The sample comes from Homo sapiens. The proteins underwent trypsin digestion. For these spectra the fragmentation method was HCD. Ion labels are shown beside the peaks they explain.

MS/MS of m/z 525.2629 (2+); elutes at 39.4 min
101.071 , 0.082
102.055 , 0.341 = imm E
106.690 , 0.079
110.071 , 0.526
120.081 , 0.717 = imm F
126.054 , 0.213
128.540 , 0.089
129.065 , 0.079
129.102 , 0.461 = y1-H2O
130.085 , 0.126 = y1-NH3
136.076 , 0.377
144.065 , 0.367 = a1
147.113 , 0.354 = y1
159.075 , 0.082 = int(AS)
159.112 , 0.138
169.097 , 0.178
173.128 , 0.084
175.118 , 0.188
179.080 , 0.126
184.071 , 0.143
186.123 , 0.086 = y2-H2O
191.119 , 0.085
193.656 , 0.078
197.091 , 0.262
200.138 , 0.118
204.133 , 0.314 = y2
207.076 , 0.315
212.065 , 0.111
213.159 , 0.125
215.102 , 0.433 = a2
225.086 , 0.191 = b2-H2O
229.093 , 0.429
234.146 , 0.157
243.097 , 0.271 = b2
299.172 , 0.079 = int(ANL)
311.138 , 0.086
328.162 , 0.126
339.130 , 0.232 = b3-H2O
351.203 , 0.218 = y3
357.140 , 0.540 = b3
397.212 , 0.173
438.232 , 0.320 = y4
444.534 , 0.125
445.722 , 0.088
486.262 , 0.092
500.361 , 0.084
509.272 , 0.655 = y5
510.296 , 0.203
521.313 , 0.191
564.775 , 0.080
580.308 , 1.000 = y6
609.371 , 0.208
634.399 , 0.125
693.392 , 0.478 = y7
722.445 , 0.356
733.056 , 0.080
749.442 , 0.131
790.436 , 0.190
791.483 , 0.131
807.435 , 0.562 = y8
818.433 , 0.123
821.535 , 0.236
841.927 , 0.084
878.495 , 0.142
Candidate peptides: {"[Acetyl]-EANLAASFGK": "99%"}
Molecular formula: C46H72N12O16
Matched intensity: 53%
Protein match: Dihydrolipoyl dehydrogenase, mitochondrial (DLD, P09622)
Position in protein: 496-505
Species: Homo sapiens
Observed mass: 1048.511 Da
Stretches of unproven order: E1-A2